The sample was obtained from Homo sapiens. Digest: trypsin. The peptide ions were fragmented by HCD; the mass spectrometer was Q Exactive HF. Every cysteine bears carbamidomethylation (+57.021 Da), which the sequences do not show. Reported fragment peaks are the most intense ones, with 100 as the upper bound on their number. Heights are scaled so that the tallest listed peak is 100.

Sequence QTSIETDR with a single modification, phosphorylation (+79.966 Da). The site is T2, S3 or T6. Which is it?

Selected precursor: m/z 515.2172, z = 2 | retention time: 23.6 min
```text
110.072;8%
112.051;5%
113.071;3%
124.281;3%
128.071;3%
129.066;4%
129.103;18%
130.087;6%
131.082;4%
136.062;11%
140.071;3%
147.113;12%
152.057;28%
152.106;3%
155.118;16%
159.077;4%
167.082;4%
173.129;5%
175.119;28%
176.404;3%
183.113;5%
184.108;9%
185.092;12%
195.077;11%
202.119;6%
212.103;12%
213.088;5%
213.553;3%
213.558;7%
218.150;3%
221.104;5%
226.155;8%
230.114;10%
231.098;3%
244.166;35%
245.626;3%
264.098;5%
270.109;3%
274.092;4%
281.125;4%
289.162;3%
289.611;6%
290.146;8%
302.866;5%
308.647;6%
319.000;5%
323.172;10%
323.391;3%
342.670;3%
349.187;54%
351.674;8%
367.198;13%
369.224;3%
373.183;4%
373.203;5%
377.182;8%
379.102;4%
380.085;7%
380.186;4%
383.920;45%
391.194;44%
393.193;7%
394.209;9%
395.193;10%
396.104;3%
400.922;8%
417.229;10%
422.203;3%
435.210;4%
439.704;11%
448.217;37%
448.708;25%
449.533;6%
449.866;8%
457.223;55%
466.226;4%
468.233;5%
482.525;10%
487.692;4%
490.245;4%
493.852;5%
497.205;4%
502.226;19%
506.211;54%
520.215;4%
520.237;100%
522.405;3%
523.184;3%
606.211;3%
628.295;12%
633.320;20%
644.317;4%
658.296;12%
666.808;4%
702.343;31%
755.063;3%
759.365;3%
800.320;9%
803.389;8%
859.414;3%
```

The fragment evidence, b(2)+ at 230.114 and y(6)+ at 800.320, agrees with S3 but not with T2. Judged by y(3)+ at 391.194, y(4)+ at 520.237 and y(5)+ at 633.320, the fit is to S3 and not to T6. The answer is S3, corresponding to QTS(ph)IETDR.

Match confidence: 99%
Marked peaks:
  175.119 y(1)+
  202.119 a(2)+
  212.103 b(2)-H2O+
  213.088 b(2)-NH3+
  230.114 b(2)+
  290.146 y(2)+
  308.647 y(5)-NH3++
  351.674 y(6)-H3PO4++
  373.183 y(3)-H2O+
  379.102 b(3)-H2O+
  380.085 b(3)-NH3+
  391.194 y(3)+
  466.226 precursor-H3PO4++
  502.226 y(4)-H2O+
  506.211 precursor-H2O++
  520.237 y(4)+
  633.320 y(5)+
  702.343 y(6)-H3PO4+
  800.320 y(6)+
  803.389 y(7)-H3PO4+